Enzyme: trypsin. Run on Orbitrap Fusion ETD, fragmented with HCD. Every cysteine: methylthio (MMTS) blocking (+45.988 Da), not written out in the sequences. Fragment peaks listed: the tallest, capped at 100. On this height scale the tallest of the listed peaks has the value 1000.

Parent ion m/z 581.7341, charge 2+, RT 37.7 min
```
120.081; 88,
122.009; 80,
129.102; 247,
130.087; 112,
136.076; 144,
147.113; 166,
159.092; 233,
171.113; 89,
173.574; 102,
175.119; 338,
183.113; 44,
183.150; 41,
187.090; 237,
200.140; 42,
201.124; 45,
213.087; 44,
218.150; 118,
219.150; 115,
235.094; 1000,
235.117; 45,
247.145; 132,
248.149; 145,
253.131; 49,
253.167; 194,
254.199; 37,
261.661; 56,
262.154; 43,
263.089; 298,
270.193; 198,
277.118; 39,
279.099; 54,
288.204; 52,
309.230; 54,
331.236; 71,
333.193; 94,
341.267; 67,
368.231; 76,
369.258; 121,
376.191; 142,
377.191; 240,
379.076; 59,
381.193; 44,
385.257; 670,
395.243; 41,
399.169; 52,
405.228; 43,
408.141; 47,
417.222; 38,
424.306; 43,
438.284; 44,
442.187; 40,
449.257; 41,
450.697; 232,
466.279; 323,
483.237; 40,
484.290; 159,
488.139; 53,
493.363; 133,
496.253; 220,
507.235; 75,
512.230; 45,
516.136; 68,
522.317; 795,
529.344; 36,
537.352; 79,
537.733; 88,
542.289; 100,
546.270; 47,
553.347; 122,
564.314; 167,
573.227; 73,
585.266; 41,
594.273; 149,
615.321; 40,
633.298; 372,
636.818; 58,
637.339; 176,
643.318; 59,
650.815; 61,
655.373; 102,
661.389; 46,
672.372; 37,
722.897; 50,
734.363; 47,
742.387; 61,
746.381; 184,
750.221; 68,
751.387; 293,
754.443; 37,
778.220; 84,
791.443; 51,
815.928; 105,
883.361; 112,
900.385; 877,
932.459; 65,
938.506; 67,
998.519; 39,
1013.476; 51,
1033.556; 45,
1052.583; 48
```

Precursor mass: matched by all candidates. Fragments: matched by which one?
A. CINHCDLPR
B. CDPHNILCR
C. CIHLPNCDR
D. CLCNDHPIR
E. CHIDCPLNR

Result: D, CLCNDHPIR.

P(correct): 0.99
What each peak is: 122.009: a1 | 175.119: y1 | 235.094: a2 | 261.661: y4++ | 263.089: b2 | 270.193: y2-H2O | 288.204: y2 | 368.231: y3-NH3 | 379.076: int CND | 385.257: y3 | 442.187: y7-NH3++ | 450.697: y7++ | 507.235: y8++ | 516.136: int CNDH | 522.317: y4 | 573.227: p-NH3++ | 637.339: y5 | 734.363: y6-NH3 | 750.221: a6 | 751.387: y6 | 778.220: b6 | 883.361: y7-NH3 | 900.385: y7 | 1013.476: y8